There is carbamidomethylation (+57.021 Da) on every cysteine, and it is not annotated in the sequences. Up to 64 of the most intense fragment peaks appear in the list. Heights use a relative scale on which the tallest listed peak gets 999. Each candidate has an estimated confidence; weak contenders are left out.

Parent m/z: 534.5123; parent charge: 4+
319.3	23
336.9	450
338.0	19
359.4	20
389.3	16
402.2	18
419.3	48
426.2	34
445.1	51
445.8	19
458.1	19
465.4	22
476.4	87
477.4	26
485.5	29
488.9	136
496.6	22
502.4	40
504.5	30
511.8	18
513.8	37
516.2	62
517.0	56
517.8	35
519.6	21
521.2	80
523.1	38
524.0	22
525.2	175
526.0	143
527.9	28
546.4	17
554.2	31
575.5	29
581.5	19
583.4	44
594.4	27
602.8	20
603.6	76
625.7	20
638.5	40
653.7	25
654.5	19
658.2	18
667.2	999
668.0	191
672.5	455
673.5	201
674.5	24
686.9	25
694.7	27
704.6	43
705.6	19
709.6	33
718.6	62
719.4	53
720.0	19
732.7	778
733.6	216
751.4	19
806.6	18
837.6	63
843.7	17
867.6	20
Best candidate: DVAGHGTHVASTAAGMPVSGANK, 98%
PTMs: none
Mass error: -1.1 ppm
Annotated peaks: 667.2 b15^2 | 732.7 b16^2 | 672.5 y7 | 336.9 y7^2 | 673.5 y7 M+1 | 488.9 b16^3 | 476.4 y5 | 575.5 y6 | 477.4 y5 M+1

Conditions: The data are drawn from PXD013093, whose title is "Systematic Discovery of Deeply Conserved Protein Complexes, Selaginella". The sample comes from Selaginella moellendorffii. Conditions of this sample: run type: fraction series; material: green tissue; extract: native protein extract, size exclusion chromatography; fraction: SEC fraction 30. enzyme=trypsin. MS instrument: Orbitrap Fusion Lumos. The fragment scans are low resolution (about ±0.5 m/z).